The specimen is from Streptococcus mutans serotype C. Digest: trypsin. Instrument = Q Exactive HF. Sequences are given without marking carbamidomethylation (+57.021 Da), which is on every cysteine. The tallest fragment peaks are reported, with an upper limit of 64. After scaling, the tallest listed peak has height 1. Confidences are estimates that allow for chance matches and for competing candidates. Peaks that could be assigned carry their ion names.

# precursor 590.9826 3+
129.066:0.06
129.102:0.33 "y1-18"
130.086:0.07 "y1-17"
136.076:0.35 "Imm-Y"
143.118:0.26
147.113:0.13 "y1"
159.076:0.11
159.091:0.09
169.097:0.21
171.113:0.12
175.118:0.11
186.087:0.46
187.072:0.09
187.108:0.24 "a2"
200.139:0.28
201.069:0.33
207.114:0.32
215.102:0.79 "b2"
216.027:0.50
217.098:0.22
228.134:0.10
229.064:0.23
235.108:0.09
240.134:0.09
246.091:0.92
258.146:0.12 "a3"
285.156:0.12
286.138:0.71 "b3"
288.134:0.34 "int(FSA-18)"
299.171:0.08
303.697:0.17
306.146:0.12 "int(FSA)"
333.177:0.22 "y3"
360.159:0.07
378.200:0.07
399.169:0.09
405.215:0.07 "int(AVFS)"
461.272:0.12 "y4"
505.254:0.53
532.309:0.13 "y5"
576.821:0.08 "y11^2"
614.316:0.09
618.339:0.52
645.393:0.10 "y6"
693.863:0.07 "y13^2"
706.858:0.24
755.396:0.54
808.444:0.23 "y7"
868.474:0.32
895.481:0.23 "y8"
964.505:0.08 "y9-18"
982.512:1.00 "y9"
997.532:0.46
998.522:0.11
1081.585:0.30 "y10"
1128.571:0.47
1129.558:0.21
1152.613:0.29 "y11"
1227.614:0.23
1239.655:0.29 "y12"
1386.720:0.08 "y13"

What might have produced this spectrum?
VDAVFSAVSSYLAKGEK, 99%

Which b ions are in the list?
b2 and b3.

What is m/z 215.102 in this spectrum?
The signal at m/z 215.102 corresponds to b2, namely the first 2 residues (VD), charge 1+.

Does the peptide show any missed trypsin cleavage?
Count: 1. Location: after K14.

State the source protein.
DNA-binding protein HU (hup, Q9XB21), residues 26 to 42.